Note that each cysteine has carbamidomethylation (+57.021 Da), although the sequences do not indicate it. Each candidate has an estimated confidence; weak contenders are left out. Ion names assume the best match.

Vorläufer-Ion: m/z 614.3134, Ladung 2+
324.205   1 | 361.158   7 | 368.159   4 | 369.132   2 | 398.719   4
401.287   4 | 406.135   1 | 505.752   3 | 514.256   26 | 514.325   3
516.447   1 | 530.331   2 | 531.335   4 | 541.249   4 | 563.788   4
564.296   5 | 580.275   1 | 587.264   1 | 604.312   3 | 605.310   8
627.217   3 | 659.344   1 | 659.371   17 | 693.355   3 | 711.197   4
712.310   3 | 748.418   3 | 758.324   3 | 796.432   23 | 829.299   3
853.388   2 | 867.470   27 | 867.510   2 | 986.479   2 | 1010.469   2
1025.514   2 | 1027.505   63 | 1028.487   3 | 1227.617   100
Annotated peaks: 401.287: y3, 530.331: y4, 659.371: y5, 796.432: y6, 398.719: y6 2+, 867.470: y7, 1027.505: y8, 514.256: y8 2+, 563.788: y9 2+, 361.158: b3, 1010.469: y8-NH3, 605.310: parent-H2O 2+, 1227.617: parent, 369.132: internal-CAH
ID: TVCAHEELLR (0.99)
Formula: C51H86N16O17S; Calculated mass: 1226.6078 Da; Error: +3.7 ppm; Intensity explained: 81%; Cleavages seen: 7 of 9; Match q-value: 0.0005; Order taken from the database: L8-R10

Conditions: Protein digestion was performed with trypsin. The instrument was Q Exactive.